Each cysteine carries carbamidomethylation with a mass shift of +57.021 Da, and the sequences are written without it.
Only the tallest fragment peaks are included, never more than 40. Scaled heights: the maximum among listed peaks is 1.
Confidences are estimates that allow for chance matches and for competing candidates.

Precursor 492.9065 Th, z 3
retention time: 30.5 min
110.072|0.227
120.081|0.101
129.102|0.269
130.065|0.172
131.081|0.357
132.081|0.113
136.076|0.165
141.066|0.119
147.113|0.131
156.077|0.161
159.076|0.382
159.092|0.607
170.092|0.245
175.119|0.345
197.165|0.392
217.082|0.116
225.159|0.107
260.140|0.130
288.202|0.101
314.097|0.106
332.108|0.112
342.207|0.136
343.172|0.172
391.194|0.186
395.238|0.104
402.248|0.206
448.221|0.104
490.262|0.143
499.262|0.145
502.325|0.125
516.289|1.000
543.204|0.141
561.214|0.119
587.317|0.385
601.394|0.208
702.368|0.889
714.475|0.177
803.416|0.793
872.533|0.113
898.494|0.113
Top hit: ASADDTLTWNNLR (confidence 99%)
Chemical formula: C62H97N19O23; Precursor error: -1.9 ppm; Matched intensity: 60%; Precursor neutral mass: 1475.698 Da
Ions assigned:
131.081  a2
141.066  b2-H2O
159.076  b2
159.092  immonium W
175.119  y1
217.082  internal DT
288.202  y2
314.097  internal DDT-H2O
332.108  internal DDT
343.172  y5-NH3²⁺
402.248  y3
499.262  y4-NH3
516.289  y4
543.204  b6-H2O
561.214  b6
702.368  y5
803.416  y6
898.494  y7-H2O

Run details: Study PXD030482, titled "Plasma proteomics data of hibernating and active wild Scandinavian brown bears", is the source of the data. Species: Ursus arctos arctos. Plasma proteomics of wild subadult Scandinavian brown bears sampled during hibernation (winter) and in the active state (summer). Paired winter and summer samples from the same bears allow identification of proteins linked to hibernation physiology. The enzyme used for digestion was trypsin. For these measurements the instrument was Q Exactive HF and fragmentation was done by HCD.